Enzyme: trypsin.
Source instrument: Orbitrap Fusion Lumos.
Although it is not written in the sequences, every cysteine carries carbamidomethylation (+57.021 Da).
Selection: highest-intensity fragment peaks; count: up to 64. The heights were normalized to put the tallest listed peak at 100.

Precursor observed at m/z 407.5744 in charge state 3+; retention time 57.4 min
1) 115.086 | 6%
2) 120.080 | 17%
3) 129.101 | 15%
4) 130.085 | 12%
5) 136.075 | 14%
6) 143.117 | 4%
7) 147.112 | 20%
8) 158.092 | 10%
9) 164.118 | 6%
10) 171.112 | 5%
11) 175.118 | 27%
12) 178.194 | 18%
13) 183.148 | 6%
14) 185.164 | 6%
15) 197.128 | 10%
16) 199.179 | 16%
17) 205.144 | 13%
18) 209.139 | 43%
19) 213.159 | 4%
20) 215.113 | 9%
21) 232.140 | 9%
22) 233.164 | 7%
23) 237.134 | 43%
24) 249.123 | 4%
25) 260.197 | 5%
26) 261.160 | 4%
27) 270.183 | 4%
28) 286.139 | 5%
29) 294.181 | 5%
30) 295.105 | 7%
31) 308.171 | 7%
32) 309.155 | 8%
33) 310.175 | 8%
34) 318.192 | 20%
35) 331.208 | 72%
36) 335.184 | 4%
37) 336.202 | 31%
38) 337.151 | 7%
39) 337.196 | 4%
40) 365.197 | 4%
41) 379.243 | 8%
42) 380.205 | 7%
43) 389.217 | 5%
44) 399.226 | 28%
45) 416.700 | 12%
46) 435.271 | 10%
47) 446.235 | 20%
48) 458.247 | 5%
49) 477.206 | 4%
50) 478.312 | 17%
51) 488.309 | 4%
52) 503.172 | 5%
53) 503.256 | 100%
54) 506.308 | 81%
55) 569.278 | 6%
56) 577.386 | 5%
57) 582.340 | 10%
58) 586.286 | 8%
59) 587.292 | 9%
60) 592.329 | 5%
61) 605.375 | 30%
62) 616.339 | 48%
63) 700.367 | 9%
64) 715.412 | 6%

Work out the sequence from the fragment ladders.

Precursor neutral mass is 1219.701 Da (m/z 407.5744, charge state 3+).

y ions in order from the C-terminus, measured from water plus a proton (19.018):
y1 175.118: +156.100 = R
y2 232.140: +57.022 = G
y3 331.208: +99.068 = V
y4 446.235: +115.027 = D
y5 503.256: +57.021 = G
y6 616.339: +113.083 = L/I
y7 715.412: +99.073 = V
Taking the last y ion from MH+ leaves 505.30 = a gap, not read here

We read the b series from the N-terminus, starting from a proton (1.007):
b2 237.134: +236.127 = a gap consistent with H + V
b3 336.202: +99.068 = V
b5 506.308: +170.106 = a gap consistent with A + V, or G + L/I
b6 605.375: +99.067 = V

Combined: <gap 236.127>V<gap 170.106>VLGDVGR. These steps give only the mass of each gap. Mass does not tell L from I, so L stands for either.

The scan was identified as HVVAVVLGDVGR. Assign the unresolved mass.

236.127 = HV (calculated 236.127)
170.106 = AV (calculated 170.106)
Calculated mass 1219.704 Da; observed 1219.701 Da.

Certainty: 0.99
Fragment annotation: int. VA-CO at 143.117, y1-NH3+ at 158.092, int. VA at 171.112, y1+ at 175.118, int. VL-CO at 185.164, a2+ at 209.139, int. VL at 213.159, y2-NH3+ at 215.113, y2+ at 232.140, b2+ at 237.134, int. VVA at 270.183, int. LGD at 286.139, b3-H2O+ at 318.192, y3+ at 331.208, b3+ at 336.202, b8-H2O++ at 379.243, y8-NH3++ at 399.226, y4+ at 446.235, a5+ at 478.312, y5+ at 503.256, b5+ at 506.308, b6+ at 605.375, y6+ at 616.339, y7+ at 715.412